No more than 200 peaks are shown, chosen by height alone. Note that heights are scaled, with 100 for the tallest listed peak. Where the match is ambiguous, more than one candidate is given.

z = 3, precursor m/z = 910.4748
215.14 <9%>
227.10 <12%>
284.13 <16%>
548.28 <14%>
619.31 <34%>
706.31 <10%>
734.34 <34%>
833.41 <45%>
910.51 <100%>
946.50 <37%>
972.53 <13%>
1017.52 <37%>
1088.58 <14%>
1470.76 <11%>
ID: LEPSFGPGYVVLGPEVAALVDASQSAR
Reliability: 90%
Lower-ranked matches: -
Modified residues: none
Chemical formula: C123H193N31O39
Mass error: -1.7 ppm
Matched intensity: 68%
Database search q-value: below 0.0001
Order not fixed by the main ion series: L1-L12, G13-V16, S23-R27
Marked peaks:
- 548.28: y5+
- 619.31: y6+
- 734.34: y7+
- 833.41: y8+
- 946.50: y9+
- 1017.52: y10+
- 1088.58: y11+
- 1470.76: y15+
- 215.14: a2+
- 227.10: int. EP
- 284.13: int. GPE

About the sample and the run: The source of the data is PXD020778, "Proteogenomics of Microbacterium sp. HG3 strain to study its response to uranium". Sample organism: Microbacterium sp. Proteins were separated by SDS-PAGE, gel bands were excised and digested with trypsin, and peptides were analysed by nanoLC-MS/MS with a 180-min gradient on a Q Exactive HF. Sample details: strain: HG3. Digestion protease: trypsin. The mass spectrometer used for acquisition was Q Exactive HF.